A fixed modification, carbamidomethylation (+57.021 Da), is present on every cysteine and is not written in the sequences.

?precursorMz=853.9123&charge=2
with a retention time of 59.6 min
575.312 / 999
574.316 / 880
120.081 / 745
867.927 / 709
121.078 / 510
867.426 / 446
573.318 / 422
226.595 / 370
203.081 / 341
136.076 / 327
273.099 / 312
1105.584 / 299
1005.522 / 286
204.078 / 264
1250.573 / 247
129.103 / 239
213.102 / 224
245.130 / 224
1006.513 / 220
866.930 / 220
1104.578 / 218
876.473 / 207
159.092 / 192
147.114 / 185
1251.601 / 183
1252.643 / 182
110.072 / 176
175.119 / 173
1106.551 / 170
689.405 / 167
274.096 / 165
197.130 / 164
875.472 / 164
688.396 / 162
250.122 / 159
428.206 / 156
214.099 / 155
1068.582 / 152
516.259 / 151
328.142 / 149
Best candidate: VPFISEDIALECEGK (prob. 60%); or MADQESDKNIEIWK (prob. 10%)
The evidence is split between these peptides.
Precursor neutral mass: 1705.810 Da
Peak identities (best match): {"120.081": "imm(F)", "129.103": "y1-18", "147.114": "y1", "197.130": "b2", "1250.573": "y11"}

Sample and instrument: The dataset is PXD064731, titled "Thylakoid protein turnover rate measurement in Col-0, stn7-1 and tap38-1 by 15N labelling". Organism of origin: Arabidopsis thaliana. The sample: strain: Col-0; genotype: wild type; treatment: 15N metabolic labelling. Proteolytic enzyme: trypsin. Instrument = Orbitrap Exploris 240; fragmentation = HCD.